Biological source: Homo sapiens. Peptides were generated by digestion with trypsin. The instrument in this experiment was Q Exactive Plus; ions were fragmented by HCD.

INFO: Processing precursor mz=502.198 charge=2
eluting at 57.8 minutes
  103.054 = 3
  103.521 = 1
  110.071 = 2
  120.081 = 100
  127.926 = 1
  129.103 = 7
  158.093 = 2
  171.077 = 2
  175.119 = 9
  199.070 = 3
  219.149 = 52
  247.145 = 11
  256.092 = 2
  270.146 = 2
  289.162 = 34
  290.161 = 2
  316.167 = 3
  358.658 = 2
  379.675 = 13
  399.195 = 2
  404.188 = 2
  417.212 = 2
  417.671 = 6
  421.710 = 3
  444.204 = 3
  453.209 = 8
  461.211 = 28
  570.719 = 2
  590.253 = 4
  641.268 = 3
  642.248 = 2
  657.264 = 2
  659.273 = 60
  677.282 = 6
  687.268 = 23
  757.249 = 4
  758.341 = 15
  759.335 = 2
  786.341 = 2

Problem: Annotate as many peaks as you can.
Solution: 120.081 (immonium F); 158.093 (y1-NH3); 175.119 (y1); 219.149 (a2); 247.145 (b2); 289.162 (y3); 316.167 (b3-H3PO4); 379.675 (y8-H3PO4(2+)); 404.188 (y4); 453.209 (prec-H3PO4(2+)); 461.211 (y5); 590.253 (y6); 659.273 (y7-H3PO4); 757.249 (y7); 758.341 (y8-H3PO4)

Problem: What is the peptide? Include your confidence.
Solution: FVS[Phospho]EGDGGR (very strong)

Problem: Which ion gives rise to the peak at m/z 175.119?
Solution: The peak at m/z 175.119 belongs to y1, i.e. the last residue (R), charge 1+.

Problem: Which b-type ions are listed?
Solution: b2.

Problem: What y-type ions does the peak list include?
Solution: y1, y3, y4, y5, y6 and y7.

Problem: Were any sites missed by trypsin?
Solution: None were missed.